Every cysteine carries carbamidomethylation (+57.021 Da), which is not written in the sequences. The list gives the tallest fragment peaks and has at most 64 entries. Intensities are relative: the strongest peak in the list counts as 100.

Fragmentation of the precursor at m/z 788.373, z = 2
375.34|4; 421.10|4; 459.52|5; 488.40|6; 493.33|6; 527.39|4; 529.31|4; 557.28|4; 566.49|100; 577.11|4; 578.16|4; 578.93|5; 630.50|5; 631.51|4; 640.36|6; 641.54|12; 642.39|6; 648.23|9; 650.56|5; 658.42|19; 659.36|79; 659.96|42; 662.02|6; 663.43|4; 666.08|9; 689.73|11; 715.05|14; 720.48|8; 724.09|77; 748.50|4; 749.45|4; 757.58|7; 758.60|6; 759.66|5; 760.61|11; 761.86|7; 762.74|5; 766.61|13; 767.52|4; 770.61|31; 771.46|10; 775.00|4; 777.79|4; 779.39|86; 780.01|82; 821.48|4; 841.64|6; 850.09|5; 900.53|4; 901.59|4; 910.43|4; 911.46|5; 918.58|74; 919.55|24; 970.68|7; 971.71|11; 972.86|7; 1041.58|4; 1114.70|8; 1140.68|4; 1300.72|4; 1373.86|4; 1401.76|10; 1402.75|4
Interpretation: EEGEGRPTGGLGGGFR (prob. 99%)
Mods: none
Monoisotopic mass: 1574.7437 Da
Share of listed intensity explained: 57%
Backbone bonds with an ion: 10 of 15
Protein: Uncharacterized protein (CHLRE_16g688050v5, A0A2K3CUK8)
Residues: 84-99
Precursor neutral mass: 1574.731 Da
Order taken from the database: G3-E4, G5-R6, G10-L11, G13-F15
Interpreted peaks: 493.33: y5, 566.49: y12^2, 640.36: b6-H2O, 658.42: b6, 659.36: y14^2, 663.43: y7, 715.05: y15-H2O^2, 720.48: y8, 724.09: y15^2, 779.39: precursor-H2O^2, 821.48: y9, 900.53: y10-H2O, 901.59: y10-NH3, 918.58: y10, 919.55: y10 iso1, 1114.70: y12-NH3, 1140.68: b12, 1300.72: y14-NH3, 1401.76: b15, 1402.75: b15 iso1

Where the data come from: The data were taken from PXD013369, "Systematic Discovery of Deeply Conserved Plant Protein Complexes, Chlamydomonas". Sample origin: Chlamydomonas reinhardtii. Sample details: run type: fraction series; strain: UTEX 2337 (cell wall-less); material: whole cells; extract: nuclear extract (CelLytic PN kit); method: size exclusion fractionation (BioSep-SEC-s4000), Orbitrap Fusion; fraction: 34. Enzyme used for proteolysis: trypsin. Expect fragment mass errors of up to 0.5 m/z.